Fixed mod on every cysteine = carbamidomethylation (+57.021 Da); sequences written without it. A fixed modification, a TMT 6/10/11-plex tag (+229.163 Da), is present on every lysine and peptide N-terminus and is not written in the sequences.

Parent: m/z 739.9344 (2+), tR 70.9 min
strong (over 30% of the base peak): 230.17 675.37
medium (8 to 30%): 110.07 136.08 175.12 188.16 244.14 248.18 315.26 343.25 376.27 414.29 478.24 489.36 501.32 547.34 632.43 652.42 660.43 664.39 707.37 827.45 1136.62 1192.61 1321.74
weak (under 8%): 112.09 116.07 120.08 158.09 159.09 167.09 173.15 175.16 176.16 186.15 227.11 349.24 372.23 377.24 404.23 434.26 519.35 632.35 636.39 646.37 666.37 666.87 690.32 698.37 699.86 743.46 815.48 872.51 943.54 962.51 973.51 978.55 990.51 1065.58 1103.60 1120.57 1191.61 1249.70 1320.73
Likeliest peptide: IASYYYLK
Conf.: 99%
Next best: n/a
Modifications: only the fixed ones
Formula: C67[13C]8H113N11[15N]2O17
Error: -3.0 ppm
Share of listed intensity explained: 46%
Bonds covered: 7 of 7
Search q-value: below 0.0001
Protein: Activating signal cointegrator 1 complex subunit 3 (Ascc3, E9PZJ8)
Taxon: Mus musculus
Labelled peaks:
136.08: imm. Y
230.17: whole tag
315.26: a1+
343.25: b1+
376.27: y1+
414.29: b2+
489.36: y2+
501.32: b3+
636.39: a4+
646.37: b4-H2O+
652.42: y3+
664.39: b4+
815.48: y4+
827.45: b5+
962.51: a6+
978.55: y5+
990.51: b6+
1065.58: y6+
1103.60: b7+
1136.62: y7+

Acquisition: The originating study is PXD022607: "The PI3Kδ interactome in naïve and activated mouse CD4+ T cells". Species of origin: Mus musculus. The sample: material: CD4+ T cell blasts; extract: streptavidin affinity purification; mixed: p110δ-AviTag vs control pull-down, unstimulated vs TCR-stimulated. Proteolysis was carried out with trypsin. Spectra were recorded on Q Exactive Plus using HCD fragmentation.